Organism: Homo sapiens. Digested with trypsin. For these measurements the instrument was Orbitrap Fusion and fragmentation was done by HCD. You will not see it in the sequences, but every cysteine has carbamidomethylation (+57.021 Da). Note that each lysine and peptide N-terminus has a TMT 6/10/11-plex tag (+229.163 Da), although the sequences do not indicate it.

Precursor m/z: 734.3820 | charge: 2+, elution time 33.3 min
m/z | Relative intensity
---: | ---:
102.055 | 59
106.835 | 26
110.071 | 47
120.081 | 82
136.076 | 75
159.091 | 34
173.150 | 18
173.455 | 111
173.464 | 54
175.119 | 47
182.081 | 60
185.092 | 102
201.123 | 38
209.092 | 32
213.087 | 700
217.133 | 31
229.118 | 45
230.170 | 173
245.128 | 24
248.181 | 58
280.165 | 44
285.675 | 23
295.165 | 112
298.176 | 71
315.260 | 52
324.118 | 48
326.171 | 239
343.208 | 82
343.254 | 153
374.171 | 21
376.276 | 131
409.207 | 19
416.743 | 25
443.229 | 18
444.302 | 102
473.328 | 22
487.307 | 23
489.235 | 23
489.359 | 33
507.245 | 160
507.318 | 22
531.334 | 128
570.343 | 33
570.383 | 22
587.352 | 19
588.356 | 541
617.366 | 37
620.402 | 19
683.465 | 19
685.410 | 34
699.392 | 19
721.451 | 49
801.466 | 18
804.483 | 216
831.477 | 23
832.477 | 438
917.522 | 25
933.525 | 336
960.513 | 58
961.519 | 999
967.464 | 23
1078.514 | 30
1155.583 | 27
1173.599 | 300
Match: ITSGPFEPDLY
Reliability: confident, 99%
Modified residues: only the fixed ones | Chemical formula: C66[13C]4H103N12[15N]O21 | Mass error: -0.1 ppm | Intensity explained: 80% | Backbone bonds with an ion: 9 of 10 | Protein: Proliferation-associated protein 2G4 (PA2G4, Q9UQ80) | Location: 333-343
Peak labels: 102.055 [immonium E]; 120.081 [immonium F]; 136.076 [immonium Y]; 182.081 [y1]; 185.092 [int. PD-28]; 201.123 [int. DL-28]; 213.087 [int. PD]; 217.133 [int. PF-28]; 229.118 [int. DL]; 230.170 [cleaved tag]; 245.128 [int. PF]; 295.165 [y2]; 315.260 [a1]; 326.171 [int. PDL]; 343.254 [b1]; 374.171 [int. PFE]; 444.302 [b2]; 489.235 [y4-18]; 507.245 [y4]; 531.334 [b3]; 570.343 [b4-18]; 588.356 [b4]; 685.410 [b5]; 804.483 [a6]; 832.477 [b6]; 933.525 [a7]; 961.519 [b7]; 1155.583 [b9-18]; 1173.599 [b9]